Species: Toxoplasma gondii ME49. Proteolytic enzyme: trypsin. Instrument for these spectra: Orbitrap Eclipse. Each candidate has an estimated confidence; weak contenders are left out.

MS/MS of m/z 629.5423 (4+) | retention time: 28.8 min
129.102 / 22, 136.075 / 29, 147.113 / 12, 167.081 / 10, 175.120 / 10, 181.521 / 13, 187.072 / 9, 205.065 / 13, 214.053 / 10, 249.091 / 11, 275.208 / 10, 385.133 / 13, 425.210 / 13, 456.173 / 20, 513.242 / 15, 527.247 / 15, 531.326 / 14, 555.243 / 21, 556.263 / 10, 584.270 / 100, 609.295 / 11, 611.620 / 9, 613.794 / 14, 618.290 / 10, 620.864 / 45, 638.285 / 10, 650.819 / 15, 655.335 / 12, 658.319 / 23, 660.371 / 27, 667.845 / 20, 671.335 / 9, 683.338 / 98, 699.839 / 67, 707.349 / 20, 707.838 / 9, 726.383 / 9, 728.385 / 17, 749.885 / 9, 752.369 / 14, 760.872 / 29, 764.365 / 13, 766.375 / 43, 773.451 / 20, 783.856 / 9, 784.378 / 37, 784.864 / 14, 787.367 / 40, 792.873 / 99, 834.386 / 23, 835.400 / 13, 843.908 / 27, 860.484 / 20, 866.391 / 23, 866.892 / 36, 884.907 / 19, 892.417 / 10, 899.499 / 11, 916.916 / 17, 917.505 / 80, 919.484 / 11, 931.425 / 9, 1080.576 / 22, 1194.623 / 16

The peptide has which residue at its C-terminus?
Lysine (K)

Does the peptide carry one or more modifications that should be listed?
Reportable modification: yes; oxidation on M9 and oxidation on M13.

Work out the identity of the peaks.
y1 = 147.11, y2 = 275.21, y4 = 531.33, y5 = 660.37, y6 = 773.45, y7 = 860.48, y8 = 917.51, y9 = 1080.58, y10 = 1194.62, y11 2+ = 671.34, y12 2+ = 699.84, y13 2+ = 764.37, y14 2+ = 792.87, y15 2+ = 866.39, y16 2+ = 916.92, y16 3+ = 611.62, b6 = 584.27, b7 = 683.34, b8 = 784.38, b9 = 931.43, y1-H2O = 129.10, y8-H2O = 899.50, y12-CH4SO 2+ = 667.85, y14-CH4SO 2+ = 760.87, y14-H2O 2+ = 783.86, b8-H2O = 766.38, DA internal = 187.07, M[Oxidation]G internal = 205.07, TM[Oxidation] internal = 249.09, PGDDA internal = 456.17, PGDDAV internal = 555.24, Imm-Y = 136.08, y15 2+ isotope = 866.89

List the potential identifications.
{"KPGDDAVTM[Oxidation]GEGM[Oxidation]NYGSLEQQKK": "confident"}

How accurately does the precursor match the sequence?
Error in ppm: +1.4 (calculated m/z 629.5414).

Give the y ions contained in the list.
y1, y2, y4, y5, y6, y7, y8, y9, y10, y11, y12, y13, y14, y15 and y16.

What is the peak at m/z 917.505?
The peak at m/z 917.505 is the ion y8, which here means the last 8 residues (GSLEQQKK), charge 1+.